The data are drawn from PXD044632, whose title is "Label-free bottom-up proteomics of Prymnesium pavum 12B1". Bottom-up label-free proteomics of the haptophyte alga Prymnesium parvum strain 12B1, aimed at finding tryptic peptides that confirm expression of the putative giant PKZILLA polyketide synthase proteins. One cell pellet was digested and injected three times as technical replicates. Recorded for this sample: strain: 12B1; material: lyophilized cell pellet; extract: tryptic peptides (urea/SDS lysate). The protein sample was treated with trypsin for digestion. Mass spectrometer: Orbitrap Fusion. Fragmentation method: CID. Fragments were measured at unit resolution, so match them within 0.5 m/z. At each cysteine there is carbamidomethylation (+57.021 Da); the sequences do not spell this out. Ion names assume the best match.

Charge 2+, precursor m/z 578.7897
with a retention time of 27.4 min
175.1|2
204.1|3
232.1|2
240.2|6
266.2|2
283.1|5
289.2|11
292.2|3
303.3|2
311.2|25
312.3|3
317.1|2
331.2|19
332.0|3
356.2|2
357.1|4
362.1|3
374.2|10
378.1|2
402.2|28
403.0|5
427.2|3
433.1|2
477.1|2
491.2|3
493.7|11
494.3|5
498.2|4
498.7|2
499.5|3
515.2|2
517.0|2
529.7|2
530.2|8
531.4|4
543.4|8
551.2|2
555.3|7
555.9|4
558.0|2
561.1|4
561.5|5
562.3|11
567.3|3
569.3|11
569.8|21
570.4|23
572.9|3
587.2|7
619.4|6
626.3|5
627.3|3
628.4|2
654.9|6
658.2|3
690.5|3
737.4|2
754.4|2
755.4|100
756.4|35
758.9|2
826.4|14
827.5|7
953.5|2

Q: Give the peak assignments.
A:
y2 +GK	204.1
y4 +GT	362.1
y6 +PA	530.2
y7 +G	587.2
y9 +PA	755.4
y10 +A	826.4
y11(2+) +C	493.7
b3 +LGC	331.2
b4 +A	402.2
b11	953.5
y7-H2O	569.3
y9-H2O	737.4
a3	303.3
a4	374.2
p-H2O(2+)	569.8
b4 M+1	403.0
y9 M+1	756.4
y10 M+1	827.5

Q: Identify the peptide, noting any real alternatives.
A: LGCAPAGPAGTGK
Estimated probability: 99%

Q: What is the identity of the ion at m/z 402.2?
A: The peak at m/z 402.2 belongs to b4, i.e. the first 4 residues (LGCA), charge 1+.

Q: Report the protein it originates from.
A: Dynein-1, subspecies f (AB1Y20_002408, A0AB34JBM8), residues 2075 to 2087 (not unique: other genes encoding it, 1).

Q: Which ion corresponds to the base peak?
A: The peak at m/z 755.4 is y9: the last 9 residues (PAGPAGTGK), charge 1+.